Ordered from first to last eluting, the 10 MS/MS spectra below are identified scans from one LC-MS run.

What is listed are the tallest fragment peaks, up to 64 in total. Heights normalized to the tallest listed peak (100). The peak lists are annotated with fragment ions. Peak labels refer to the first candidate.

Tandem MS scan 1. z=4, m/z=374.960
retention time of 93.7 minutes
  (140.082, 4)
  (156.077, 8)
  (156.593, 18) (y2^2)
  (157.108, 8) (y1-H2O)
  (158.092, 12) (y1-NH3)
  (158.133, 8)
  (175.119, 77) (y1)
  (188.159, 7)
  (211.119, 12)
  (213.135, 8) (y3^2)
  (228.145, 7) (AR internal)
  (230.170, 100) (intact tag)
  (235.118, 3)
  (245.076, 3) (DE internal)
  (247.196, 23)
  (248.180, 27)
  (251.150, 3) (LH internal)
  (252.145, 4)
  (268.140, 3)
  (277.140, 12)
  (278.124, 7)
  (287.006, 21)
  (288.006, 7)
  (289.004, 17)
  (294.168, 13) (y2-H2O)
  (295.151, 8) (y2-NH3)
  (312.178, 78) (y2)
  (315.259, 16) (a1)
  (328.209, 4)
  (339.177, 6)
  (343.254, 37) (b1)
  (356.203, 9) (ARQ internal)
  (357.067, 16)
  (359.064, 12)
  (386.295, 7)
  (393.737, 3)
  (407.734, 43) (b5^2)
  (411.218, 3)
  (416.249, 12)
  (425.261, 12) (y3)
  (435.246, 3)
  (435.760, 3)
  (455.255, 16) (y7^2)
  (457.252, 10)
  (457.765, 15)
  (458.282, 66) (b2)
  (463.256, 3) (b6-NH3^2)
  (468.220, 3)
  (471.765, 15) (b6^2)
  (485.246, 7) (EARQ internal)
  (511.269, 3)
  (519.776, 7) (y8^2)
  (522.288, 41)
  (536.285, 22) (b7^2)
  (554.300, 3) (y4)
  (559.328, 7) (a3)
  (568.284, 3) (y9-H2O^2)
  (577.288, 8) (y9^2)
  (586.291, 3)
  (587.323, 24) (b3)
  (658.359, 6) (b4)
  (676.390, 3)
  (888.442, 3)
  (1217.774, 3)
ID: [TMT6plex]-IDEARQELHR picked at isotope +1, secure
PTMs: a TMT 6/10/11-plex tag on the N-terminus
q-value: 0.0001
Source protein: ADP-ribosylation factor 6 (ARF6, P62330)
Protein's organism: Homo sapiens
Observed mass: 1495.811 Da (M+1 peak)

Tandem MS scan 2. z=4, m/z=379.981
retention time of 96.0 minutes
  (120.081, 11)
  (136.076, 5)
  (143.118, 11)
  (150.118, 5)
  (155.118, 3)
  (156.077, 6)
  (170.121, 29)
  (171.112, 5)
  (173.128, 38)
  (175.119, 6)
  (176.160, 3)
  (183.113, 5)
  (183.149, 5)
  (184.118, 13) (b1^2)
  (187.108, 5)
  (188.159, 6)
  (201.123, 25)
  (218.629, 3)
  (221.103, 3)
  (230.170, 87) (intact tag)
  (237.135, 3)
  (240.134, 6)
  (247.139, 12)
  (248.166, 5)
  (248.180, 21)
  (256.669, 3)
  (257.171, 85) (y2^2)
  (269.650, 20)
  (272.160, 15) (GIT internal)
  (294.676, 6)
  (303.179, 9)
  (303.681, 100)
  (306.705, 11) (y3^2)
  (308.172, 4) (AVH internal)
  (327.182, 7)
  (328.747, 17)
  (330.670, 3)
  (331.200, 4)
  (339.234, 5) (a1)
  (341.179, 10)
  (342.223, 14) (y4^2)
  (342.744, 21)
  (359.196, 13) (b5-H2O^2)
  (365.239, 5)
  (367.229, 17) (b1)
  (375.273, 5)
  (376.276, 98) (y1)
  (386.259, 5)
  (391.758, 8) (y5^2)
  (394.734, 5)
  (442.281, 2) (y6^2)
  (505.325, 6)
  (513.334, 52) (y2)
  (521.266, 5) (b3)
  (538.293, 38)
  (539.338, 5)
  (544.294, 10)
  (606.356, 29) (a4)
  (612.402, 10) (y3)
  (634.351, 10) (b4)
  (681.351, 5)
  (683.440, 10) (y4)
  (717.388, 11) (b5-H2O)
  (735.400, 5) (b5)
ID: [TMT6plex]-HD[Dehydrated]GITVAVHK[TMT6plex], probable
PTMs: a TMT 6/10/11-plex tag on the N-terminus, dehydration on D2 and a TMT 6/10/11-plex tag on K10
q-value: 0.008
Source protein: Ragulator complex protein LAMTOR5 (LAMTOR5, O43504)
Protein's organism: Homo sapiens
Observed mass: 1515.895 Da

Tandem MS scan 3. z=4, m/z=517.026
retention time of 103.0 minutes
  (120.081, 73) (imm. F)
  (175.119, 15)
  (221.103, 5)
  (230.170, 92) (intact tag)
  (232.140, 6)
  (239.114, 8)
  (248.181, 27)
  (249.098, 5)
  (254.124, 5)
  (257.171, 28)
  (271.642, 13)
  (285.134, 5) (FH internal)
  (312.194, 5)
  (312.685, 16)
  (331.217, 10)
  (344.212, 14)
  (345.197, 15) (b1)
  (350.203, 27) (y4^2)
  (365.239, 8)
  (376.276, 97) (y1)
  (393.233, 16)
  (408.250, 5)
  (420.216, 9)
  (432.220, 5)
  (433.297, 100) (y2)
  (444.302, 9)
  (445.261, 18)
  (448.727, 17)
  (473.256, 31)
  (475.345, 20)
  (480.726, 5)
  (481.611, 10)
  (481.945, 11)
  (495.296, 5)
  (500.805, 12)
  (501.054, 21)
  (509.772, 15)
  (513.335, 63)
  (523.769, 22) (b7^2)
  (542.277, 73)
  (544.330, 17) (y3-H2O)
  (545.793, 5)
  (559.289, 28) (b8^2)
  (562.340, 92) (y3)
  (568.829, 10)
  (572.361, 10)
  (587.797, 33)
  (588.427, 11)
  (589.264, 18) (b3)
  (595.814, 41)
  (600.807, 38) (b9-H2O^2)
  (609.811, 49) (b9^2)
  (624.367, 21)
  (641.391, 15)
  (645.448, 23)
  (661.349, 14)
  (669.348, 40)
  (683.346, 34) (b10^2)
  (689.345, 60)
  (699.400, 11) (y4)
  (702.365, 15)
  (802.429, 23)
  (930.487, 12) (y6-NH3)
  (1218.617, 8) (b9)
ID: [TMT6plex]-DEDRTSLATFHEGK[TMT6plex] picked at isotope +1, secure
PTMs: a TMT 6/10/11-plex tag on the N-terminus and a TMT 6/10/11-plex tag on K14
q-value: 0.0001
Source protein: WD repeat and FYVE domain-containing protein 1 (WDFY1, Q8IWB7)
Protein's organism: Homo sapiens
Observed mass: 2064.075 Da (M+1 peak)

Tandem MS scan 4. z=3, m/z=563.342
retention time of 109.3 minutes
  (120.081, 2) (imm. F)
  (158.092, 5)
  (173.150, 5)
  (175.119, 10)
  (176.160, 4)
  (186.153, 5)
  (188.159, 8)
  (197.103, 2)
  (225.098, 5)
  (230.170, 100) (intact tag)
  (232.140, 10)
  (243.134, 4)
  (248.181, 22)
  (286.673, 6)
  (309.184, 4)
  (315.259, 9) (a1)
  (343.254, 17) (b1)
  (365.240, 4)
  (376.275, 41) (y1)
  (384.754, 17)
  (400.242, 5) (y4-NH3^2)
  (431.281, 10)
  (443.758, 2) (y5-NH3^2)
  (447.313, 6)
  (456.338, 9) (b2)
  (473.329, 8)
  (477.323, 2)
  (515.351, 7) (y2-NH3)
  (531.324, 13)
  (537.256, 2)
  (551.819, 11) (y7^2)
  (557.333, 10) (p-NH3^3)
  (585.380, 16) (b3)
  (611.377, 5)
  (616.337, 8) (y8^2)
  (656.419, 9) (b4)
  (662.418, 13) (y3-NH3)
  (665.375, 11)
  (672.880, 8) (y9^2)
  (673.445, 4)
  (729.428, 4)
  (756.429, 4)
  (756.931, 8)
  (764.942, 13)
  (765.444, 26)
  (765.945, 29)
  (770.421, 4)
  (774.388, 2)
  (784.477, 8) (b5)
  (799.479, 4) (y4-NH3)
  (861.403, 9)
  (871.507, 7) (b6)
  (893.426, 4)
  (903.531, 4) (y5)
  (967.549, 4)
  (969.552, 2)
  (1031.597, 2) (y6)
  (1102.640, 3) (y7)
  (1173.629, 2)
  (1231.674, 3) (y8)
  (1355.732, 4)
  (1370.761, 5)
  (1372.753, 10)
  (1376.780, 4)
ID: [TMT6plex]-LLEAQSHFRK[TMT6plex] picked at isotope +1, secure
PTMs: a TMT 6/10/11-plex tag on the N-terminus and a TMT 6/10/11-plex tag on K10
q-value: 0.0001
Source protein: Spectrin alpha chain, non-erythrocytic 1 (SPTAN1, Q13813)
Protein's organism: Homo sapiens
Observed mass: 1687.004 Da (M+1 peak)

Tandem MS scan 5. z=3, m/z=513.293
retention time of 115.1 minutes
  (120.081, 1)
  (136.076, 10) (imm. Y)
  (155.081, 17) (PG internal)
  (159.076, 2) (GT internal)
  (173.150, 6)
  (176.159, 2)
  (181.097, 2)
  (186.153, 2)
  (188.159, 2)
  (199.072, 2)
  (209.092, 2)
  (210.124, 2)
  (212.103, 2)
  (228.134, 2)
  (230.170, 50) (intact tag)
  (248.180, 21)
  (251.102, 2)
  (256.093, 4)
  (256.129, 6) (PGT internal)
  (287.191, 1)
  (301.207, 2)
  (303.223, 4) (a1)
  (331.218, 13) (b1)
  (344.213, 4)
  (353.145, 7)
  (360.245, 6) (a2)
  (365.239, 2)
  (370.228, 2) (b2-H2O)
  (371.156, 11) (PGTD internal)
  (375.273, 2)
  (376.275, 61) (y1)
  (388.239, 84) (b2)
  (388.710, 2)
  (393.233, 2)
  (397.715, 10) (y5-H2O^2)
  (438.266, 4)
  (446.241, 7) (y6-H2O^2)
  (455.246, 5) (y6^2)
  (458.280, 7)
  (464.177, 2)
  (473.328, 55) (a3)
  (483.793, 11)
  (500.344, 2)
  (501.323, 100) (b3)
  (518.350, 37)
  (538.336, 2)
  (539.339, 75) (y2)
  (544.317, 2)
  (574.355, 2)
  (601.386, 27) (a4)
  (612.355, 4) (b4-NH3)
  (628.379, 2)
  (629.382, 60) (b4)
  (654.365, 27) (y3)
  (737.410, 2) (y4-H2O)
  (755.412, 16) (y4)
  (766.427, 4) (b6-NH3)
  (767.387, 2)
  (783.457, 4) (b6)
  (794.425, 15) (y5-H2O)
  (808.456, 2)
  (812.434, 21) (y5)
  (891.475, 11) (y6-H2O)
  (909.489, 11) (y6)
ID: [TMT6plex]-TGLQPGTDYK[TMT6plex], secure
PTMs: a TMT 6/10/11-plex tag on the N-terminus and a TMT 6/10/11-plex tag on K10
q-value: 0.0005
Source protein: Fibronectin (FN1, P02751)
Protein's organism: Homo sapiens
Observed mass: 1536.857 Da

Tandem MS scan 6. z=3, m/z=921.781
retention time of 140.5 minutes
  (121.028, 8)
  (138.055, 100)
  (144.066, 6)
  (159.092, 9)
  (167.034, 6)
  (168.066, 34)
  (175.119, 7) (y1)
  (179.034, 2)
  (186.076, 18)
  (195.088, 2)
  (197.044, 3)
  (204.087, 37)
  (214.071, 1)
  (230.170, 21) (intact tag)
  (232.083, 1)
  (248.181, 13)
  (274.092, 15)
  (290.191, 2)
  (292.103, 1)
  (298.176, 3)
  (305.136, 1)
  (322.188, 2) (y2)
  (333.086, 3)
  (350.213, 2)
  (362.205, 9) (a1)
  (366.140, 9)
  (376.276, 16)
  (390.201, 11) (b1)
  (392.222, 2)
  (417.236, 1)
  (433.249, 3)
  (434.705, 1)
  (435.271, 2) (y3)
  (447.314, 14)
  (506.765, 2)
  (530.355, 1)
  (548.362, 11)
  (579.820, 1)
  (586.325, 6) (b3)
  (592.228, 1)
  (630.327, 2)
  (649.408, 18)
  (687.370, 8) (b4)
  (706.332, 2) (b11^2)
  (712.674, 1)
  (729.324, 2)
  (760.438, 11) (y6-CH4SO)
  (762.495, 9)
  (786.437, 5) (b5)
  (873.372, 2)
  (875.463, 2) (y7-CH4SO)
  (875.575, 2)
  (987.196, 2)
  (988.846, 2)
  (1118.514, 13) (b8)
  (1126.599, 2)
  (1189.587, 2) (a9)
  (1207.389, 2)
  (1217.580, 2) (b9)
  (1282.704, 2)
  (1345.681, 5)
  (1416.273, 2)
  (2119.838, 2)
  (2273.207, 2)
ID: [TMT6plex]-C[Carbamidomethyl]PVTVC[Carbamidomethyl]GDVHGQFHDLM[Oxidation]ELFR picked at isotope +1, probable
PTMs: a TMT 6/10/11-plex tag on the N-terminus, carbamidomethylation on C1, carbamidomethylation on C6 and oxidation on M17
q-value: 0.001
Observed mass: 2762.321 Da (M+1 peak)

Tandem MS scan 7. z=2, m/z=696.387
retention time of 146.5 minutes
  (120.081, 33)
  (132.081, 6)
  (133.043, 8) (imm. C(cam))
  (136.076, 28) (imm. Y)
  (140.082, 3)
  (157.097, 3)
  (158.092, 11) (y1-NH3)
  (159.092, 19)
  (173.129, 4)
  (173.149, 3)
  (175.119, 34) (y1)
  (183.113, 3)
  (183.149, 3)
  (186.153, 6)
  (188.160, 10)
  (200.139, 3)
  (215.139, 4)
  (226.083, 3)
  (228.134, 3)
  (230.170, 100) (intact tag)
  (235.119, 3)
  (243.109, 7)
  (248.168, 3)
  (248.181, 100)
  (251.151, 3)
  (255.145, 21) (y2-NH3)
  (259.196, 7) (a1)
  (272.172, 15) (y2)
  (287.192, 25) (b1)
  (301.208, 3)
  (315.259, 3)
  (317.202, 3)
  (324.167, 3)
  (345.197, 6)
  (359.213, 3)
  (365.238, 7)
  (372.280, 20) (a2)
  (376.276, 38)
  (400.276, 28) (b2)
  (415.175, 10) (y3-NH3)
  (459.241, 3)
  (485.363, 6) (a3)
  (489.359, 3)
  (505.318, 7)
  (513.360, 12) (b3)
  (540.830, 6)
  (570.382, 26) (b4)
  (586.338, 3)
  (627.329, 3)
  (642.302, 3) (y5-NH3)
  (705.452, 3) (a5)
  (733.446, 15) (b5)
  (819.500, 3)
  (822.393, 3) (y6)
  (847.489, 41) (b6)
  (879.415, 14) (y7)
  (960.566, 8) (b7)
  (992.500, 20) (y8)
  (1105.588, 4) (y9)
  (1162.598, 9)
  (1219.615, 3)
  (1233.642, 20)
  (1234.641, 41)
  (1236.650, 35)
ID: [TMT6plex]-GILGYNIC[Carbamidomethyl]PR, secure
PTMs: a TMT 6/10/11-plex tag on the N-terminus and carbamidomethylation on C8
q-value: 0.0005
Source protein: Isoform 2 of Synaptopodin (SYNPO, Q8N3V7-2)
Protein's organism: Homo sapiens
Observed mass: 1390.759 Da

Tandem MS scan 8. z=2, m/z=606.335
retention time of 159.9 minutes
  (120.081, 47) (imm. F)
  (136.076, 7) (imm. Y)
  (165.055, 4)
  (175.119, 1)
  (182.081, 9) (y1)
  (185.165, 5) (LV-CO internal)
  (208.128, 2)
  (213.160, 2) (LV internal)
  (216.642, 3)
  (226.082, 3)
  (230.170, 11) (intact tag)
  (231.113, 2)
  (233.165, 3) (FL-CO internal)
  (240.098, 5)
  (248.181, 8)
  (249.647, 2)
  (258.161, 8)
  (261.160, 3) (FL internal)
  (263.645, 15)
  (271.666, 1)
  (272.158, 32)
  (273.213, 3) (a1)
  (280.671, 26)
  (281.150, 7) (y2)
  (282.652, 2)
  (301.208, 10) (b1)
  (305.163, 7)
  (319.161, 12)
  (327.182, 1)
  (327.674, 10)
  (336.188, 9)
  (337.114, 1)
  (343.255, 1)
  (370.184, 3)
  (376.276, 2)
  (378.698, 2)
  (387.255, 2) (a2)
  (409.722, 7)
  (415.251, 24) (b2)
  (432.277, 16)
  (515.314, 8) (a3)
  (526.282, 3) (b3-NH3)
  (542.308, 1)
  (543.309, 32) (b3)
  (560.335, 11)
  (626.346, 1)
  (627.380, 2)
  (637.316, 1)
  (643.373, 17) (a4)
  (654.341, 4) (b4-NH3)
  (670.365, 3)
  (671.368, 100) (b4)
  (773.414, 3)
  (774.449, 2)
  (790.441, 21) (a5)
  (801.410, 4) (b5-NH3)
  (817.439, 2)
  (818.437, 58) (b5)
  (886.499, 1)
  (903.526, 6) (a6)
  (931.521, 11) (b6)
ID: [TMT6plex]-ANQQFLVY, secure
PTMs: a TMT 6/10/11-plex tag on the N-terminus
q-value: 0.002
Source protein: Fibrinogen gamma chain (FGG, P02679)
Protein's organism: Homo sapiens
Observed mass: 1210.655 Da

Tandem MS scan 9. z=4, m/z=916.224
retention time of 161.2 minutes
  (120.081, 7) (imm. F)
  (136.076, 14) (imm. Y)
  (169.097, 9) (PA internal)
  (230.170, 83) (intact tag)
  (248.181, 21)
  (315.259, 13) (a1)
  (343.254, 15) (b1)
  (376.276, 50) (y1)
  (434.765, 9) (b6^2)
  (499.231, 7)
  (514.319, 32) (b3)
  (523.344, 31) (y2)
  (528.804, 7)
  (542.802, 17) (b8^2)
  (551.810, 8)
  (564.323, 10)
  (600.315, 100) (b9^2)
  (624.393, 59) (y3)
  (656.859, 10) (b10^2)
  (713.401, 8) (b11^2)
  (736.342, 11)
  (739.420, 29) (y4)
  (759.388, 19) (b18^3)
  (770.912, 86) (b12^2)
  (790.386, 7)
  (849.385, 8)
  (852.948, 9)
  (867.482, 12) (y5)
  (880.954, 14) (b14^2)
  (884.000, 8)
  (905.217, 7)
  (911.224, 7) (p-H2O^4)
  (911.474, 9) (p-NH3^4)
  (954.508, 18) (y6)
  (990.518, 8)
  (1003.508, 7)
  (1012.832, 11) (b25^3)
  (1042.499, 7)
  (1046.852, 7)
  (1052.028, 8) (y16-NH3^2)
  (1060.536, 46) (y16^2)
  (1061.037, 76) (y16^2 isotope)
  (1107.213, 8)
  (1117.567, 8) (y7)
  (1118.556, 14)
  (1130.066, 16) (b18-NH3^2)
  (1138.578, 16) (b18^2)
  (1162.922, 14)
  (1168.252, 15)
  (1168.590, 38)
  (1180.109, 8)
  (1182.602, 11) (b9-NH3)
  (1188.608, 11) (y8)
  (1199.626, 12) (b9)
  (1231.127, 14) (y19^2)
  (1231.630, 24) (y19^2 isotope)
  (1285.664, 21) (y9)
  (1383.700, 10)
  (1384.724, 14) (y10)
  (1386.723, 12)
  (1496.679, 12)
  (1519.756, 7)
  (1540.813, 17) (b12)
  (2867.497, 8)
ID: [TMT6plex]-LGNPTRSEDLLDYGPFRDVPAYSQDTFK[TMT6plex] picked at isotope +2, secure
PTMs: a TMT 6/10/11-plex tag on the N-terminus and a TMT 6/10/11-plex tag on K28
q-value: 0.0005
Source protein: Dolichyl-diphosphooligosaccharide--protein glycosyltransferase subunit 1 (RPN1, P04843)
Protein's organism: Homo sapiens
Observed mass: 3660.867 Da (M+2 peak)

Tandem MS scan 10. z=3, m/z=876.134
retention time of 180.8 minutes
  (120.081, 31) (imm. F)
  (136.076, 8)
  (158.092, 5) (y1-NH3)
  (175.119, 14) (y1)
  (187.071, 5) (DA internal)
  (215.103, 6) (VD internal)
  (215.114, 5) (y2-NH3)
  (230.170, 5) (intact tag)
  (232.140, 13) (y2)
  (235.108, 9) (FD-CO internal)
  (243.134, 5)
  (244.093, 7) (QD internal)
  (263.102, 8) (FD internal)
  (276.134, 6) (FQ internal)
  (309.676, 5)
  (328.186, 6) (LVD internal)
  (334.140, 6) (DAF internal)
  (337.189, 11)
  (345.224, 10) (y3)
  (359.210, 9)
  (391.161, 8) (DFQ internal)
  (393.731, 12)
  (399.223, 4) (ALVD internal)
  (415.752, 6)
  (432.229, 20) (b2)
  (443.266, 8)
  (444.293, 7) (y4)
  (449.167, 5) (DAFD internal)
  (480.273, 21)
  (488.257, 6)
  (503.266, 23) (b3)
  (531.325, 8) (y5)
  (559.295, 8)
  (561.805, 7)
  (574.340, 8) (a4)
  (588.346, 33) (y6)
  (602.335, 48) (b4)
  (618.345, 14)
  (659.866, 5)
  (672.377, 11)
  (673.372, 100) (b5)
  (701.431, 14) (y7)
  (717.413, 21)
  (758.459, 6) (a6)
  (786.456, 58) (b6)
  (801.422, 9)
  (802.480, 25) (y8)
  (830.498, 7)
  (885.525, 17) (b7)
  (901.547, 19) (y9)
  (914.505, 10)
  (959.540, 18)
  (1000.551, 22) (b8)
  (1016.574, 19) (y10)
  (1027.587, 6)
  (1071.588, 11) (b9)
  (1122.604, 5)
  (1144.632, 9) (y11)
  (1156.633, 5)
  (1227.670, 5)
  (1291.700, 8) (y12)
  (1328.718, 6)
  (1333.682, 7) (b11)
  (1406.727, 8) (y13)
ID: [TMT6plex]-SDAVALVDAFDFQDVTLGSVLGR picked at isotope +2, secure
PTMs: a TMT 6/10/11-plex tag on the N-terminus
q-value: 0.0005
Source protein: Peroxisomal acyl-coenzyme A oxidase 1 (ACOX1, Q15067)
Protein's organism: Homo sapiens
Observed mass: 2625.380 Da (M+2 peak)

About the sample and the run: The sample was prepared from Homo sapiens. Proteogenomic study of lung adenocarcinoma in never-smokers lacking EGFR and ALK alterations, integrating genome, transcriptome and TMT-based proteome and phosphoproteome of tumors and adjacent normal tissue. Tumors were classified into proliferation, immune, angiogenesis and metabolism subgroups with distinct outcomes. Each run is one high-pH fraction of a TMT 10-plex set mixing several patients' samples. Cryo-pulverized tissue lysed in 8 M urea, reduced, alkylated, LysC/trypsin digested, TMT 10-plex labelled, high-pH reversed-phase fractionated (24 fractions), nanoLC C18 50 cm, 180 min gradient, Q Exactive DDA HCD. Recorded for this sample: material: lung tissue; clinical group: never-smoker lung adenocarcinoma without EGFR or ALK alteration; extract: tryptic peptides, high-pH reversed-phase fraction, global proteome; fraction: 20. The peptides result from digestion with trypsin. Spectra were acquired by HCD fragmentation; the instrument was Q Exactive.